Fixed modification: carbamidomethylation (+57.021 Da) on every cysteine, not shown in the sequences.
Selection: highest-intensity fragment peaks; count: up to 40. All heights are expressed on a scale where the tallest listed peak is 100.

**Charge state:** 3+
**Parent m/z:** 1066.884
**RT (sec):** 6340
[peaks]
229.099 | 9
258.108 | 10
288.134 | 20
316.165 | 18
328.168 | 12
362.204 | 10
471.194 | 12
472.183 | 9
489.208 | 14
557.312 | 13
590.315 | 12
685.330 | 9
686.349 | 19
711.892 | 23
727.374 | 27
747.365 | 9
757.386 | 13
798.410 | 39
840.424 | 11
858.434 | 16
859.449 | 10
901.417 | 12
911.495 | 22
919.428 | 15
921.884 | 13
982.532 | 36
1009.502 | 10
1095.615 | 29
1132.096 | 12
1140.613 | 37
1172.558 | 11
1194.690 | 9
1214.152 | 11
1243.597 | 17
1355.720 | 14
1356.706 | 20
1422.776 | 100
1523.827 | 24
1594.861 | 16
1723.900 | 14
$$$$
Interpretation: WTSNPVSFPFALQEATPMVIAIAHDINTK
Confidence: 0.99
PTMs: none; Formula: C147H224N36O42S; Theoretical neutral mass: 3197.6220 Da; Bond coverage: 16 of 28; Source protein: Uncharacterized protein (Esi_0008_0242, D7G778); Species: Ectocarpus siliculosus
Fragment annotation:
y13: 1422.776
y7: 798.410
y21^2+: 1140.613
y9: 982.532
y10: 1095.615
y6: 727.374
y14: 1523.827
y13^2+: 711.892
y8: 911.495
b2: 288.134
int(PFALQE): 686.349
int(PFA): 316.165
y15: 1594.861
b8: 919.428
y16: 1723.900
b4: 489.208
y25^2+: 1355.720
int(PFALQ): 557.312
int(PMV): 328.168
b8-18: 901.417
y5: 590.315
y21-17^2+: 1132.096
b4-18: 471.194
int(QE): 258.108
y3: 362.204
b6: 685.330
y11: 1194.690
int(PM): 229.099
b4-17: 472.183

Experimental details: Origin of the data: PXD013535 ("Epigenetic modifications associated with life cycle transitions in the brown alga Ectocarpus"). Taxon: Ectocarpus siliculosus. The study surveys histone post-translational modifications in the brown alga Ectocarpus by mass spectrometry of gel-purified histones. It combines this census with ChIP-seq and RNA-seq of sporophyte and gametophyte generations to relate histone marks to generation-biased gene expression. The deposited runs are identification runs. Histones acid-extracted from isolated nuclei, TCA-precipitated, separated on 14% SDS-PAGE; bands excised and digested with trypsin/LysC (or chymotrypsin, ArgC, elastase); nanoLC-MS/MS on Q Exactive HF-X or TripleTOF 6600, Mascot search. Sample conditions: strain: Ec32; material: histones from isolated nuclei; extract: acid-extracted histones, SDS-PAGE gel band, protease digest. For digestion, trypsin was used. The instrument was Q Exactive HF-X, and the fragmentation method was HCD.